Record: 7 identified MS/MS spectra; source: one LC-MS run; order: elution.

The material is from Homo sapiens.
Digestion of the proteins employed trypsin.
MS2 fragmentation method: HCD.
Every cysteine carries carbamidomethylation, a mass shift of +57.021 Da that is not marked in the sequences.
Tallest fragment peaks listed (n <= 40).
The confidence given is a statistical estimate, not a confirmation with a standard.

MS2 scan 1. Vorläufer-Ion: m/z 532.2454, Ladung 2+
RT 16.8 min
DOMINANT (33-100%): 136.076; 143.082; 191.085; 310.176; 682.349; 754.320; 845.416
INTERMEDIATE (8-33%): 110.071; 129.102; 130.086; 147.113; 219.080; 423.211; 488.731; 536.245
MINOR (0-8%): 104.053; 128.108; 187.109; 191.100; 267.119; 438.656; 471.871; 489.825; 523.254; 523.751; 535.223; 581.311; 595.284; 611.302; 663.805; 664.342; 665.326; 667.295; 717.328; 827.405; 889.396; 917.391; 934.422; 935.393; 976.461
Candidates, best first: {"SMYTRDYK": 0.99}
Mods: none; Molecular formula: C46H70N12O15S; Protein: Engulfment and cell motility protein 1 (ELMO1, Q92556); Species: Homo sapiens; Precursor neutral mass: 1062.476 Da
Annotated peaks: 104.053 (immonium M); 129.102 (y1-H2O); 130.086 (y1-NH3); 136.076 (immonium Y); 147.113 (y1); 191.085 (a2); 219.080 (b2); 310.176 (y2); 423.211 (y6(2+)); 488.731 (y7(2+)); 536.245 (int YTRD); 581.311 (y4); 664.342 (y5-H2O); 665.326 (y5-NH3); 682.349 (y5); 754.320 (b6); 827.405 (y6-H2O); 845.416 (y6); 917.391 (b7); 976.461 (y7)

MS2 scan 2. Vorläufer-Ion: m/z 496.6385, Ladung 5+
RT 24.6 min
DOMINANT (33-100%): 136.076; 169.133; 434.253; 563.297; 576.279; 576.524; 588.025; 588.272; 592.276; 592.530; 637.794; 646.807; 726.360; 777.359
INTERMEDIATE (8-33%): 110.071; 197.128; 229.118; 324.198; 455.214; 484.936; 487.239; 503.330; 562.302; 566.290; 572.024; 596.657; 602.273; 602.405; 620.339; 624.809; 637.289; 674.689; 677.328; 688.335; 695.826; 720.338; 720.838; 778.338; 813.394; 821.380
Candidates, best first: {"IYREIDVDRSGTM[Oxidation]NSYEMRK": 0.90}
Mods: oxidation on M13; Molecular formula: C103H167N31O36S2; Protein: Calpain-2 catalytic subunit (CAPN2, P17655); Species: Homo sapiens; Precursor neutral mass: 2478.156 Da
Annotated peaks: 136.076 (immonium Y); 434.253 (y3); 455.214 (y7-H2O(2+)); 562.302 (b4); 563.297 (y4); 588.272 (y9(2+)); 602.273 (y15(3+)); 726.360 (y5); 813.394 (y6)

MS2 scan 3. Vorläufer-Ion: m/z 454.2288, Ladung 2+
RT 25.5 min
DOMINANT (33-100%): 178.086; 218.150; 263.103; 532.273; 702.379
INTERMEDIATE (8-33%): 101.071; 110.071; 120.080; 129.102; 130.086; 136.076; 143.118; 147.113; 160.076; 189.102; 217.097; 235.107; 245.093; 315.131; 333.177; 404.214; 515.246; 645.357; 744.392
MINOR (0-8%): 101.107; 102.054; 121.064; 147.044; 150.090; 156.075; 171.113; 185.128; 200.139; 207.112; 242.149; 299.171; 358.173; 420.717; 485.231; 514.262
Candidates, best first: {"[Acetyl]-YGIQADAK": 0.99}
Mods: acetylation on the N-terminus; Molecular formula: C40H62N10O14; Protein: Fermitin family homolog 2 (FERMT2, Q96AC1); Species: Homo sapiens; Precursor neutral mass: 906.443 Da
Annotated peaks: 101.071 (immonium Q); 101.107 (immonium K); 129.102 (y1-H2O); 130.086 (y1-NH3); 136.076 (immonium Y); 143.118 (int GI-CO); 147.113 (y1); 171.113 (int GI); 178.086 (a1); 200.139 (y2-H2O); 218.150 (y2); 235.107 (a2); 242.149 (int IQ); 245.093 (b2-H2O); 263.103 (b2); 299.171 (int GIQ); 315.131 (int QAD); 333.177 (y3); 358.173 (b3-H2O); 404.214 (y4); 514.262 (y5-H2O); 515.246 (y5-NH3); 532.273 (y5); 645.357 (y6); 702.379 (y7)

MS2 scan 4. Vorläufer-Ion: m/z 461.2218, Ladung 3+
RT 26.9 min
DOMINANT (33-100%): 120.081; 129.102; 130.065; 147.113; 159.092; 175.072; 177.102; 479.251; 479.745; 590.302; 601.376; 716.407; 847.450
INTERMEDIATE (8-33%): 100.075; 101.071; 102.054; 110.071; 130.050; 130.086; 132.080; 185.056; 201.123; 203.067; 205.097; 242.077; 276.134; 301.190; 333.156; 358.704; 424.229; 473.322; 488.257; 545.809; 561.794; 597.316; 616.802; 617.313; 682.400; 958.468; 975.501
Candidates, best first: {"DSGFQMN[Deamidated]QLRGK": 0.98}
Mods: deamidation on N7; Molecular formula: C57H92N18O20S; Protein: Serotransferrin (TF, P02787); Species: Homo sapiens; Precursor neutral mass: 1380.644 Da
Annotated peaks: 101.071 (immonium Q); 120.081 (immonium F); 129.102 (y1-H2O); 130.086 (y1-NH3); 147.113 (y1); 175.072 (a2); 177.102 (int GF-CO); 185.056 (b2-H2O); 203.067 (b2); 205.097 (int GF); 242.077 (b3-H2O); 276.134 (int FQ); 301.190 (y5(2+)); 333.156 (int GFQ); 358.704 (y6(2+)); 424.229 (y7(2+)); 473.322 (y4); 479.745 (y8-NH3(2+)); 488.257 (y8(2+)); 561.794 (y9(2+)); 590.302 (y10(2+)); 601.376 (y5); 716.407 (y6); 847.450 (y7); 958.468 (y8-NH3); 975.501 (y8)

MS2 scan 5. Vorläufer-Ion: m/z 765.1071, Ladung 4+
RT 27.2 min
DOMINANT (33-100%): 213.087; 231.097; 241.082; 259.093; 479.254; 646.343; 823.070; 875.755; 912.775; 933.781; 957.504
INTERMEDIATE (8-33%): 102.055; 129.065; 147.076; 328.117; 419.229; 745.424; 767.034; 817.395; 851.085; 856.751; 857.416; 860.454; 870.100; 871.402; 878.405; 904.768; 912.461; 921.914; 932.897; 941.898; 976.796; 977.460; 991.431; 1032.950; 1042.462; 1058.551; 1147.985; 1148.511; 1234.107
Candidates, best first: {"EESSGTPAHQM[Oxidation]NLRGCEVTPDVNISGQK": 0.90}
Mods: oxidation on M11; Molecular formula: C123H201N39O48S2; Protein: Fermitin family homolog 2 (FERMT2, Q96AC1); Species: Homo sapiens; Precursor neutral mass: 3056.399 Da
Annotated peaks: 102.055 (a1); 213.087 (int PD); 231.097 (a2); 241.082 (b2-H2O); 259.093 (b2); 328.117 (b3-H2O); 419.229 (y4); 479.254 (y9(2+)); 646.343 (y6); 745.424 (y7); 767.034 (y20(3+)); 823.070 (y22(3+)); 856.751 (y23(3+)); 860.454 (y8); 875.755 (y24(3+)); 904.768 (y25(3+)); 933.781 (y26(3+)); 941.898 (b17-H2O(2+)); 957.504 (y9); 976.796 (y27(3+)); 991.431 (b18-H2O(2+)); 1042.462 (b19-NH3(2+)); 1058.551 (y10); 1147.985 (b21-H2O(2+)); 1234.107 (y22(2+))

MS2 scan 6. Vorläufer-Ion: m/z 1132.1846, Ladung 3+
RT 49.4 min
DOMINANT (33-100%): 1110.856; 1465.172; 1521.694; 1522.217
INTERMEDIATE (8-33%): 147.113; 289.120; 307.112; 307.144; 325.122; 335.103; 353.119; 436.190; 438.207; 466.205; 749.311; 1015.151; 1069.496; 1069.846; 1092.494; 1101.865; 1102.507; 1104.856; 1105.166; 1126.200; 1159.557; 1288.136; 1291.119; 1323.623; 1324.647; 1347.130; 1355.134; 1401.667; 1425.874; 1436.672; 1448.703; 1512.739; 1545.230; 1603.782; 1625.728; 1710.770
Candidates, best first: {"[Acetyl]-M[Oxidation]YLGYEYVTAIRNLREGTCPEAPTDECK": 0.90}
Mods: acetylation on the N-terminus and oxidation on M1; Molecular formula: C145H224N38O50S3; Protein: Serotransferrin (TF, P02787); Species: Homo sapiens; Precursor neutral mass: 3393.532 Da
Annotated peaks: 147.113 (y1); 289.120 (b2-CH4SO); 307.144 (y2); 325.122 (a2); 335.103 (b2-H2O); 353.119 (b2); 436.190 (y3); 438.207 (a3); 466.205 (b3); 749.311 (y6); 1110.856 (parent-CH4SO(3+)); 1126.200 (parent-H2O(3+)); 1159.557 (y20(2+)); 1323.623 (b22(2+)); 1355.134 (y23(2+)); 1436.672 (y24(2+)); 1465.172 (y25(2+)); 1512.739 (y26-H2O(2+)); 1521.694 (y26(2+))

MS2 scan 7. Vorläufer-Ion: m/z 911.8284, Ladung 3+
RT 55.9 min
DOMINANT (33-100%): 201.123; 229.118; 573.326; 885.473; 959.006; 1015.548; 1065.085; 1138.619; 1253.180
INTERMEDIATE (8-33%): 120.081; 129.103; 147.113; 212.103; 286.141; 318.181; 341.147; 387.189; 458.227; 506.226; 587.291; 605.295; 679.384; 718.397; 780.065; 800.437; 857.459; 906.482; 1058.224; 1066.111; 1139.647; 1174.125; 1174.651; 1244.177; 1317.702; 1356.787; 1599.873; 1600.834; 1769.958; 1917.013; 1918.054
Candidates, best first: {"VEGTAFVIFGIQDGEQRISLPESLK": 0.90}
Mods: none; Molecular formula: C123H197N31O39; Protein: Complement C3 (C3, P01024); Species: Homo sapiens; Precursor neutral mass: 2732.463 Da
Annotated peaks: 120.081 (immonium F); 129.103 (y1-H2O); 147.113 (y1); 201.123 (a2); 229.118 (b2); 286.141 (b3); 318.181 (int AFV); 387.189 (b4); 458.227 (b5); 573.326 (y5); 587.291 (b6-H2O); 605.295 (b6); 885.473 (y16(2+)); 959.006 (y17(2+)); 1015.548 (y18(2+)); 1065.085 (y19(2+)); 1138.619 (y20(2+)); 1174.125 (y21(2+)); 1244.177 (y23-H2O(2+)); 1253.180 (y23(2+)); 1317.702 (y24(2+)); 1769.958 (y16); 1917.013 (y17)